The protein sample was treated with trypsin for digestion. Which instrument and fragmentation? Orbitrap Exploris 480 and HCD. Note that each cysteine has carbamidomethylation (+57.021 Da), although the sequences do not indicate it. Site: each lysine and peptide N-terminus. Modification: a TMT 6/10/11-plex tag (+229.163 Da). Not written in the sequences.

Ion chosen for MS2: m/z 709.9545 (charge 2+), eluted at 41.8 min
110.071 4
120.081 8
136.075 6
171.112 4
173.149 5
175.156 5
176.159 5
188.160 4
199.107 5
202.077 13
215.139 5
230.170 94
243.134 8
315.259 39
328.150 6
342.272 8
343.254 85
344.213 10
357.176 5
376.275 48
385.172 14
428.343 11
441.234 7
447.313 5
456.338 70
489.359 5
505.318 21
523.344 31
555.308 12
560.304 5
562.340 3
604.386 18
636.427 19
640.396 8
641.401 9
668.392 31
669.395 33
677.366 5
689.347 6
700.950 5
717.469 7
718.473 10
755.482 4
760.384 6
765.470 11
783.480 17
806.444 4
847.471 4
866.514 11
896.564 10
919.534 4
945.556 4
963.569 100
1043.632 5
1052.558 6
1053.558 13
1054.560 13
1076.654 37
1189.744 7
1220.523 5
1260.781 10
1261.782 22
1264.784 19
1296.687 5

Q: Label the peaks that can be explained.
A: {"120.081": "imm F", "171.112": "int(PT-CO)", "199.107": "int(PT)", "215.139": "int(EI-CO)", "230.170": "cleaved tag", "243.134": "int(EI)", "315.259": "a1", "328.150": "int(PTE)", "343.254": "b1", "376.275": "y1", "428.343": "a2", "441.234": "int(LPTE)", "456.338": "b2", "523.344": "y2", "636.427": "y3", "700.950": "p-H2O++", "755.482": "a5", "765.470": "y4", "783.480": "b5", "866.514": "y5", "896.564": "b6", "945.556": "y6-H2O", "963.569": "y6", "1043.632": "b7", "1076.654": "y7"}

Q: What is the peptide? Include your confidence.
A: ILPTEIFK
Reliability: firm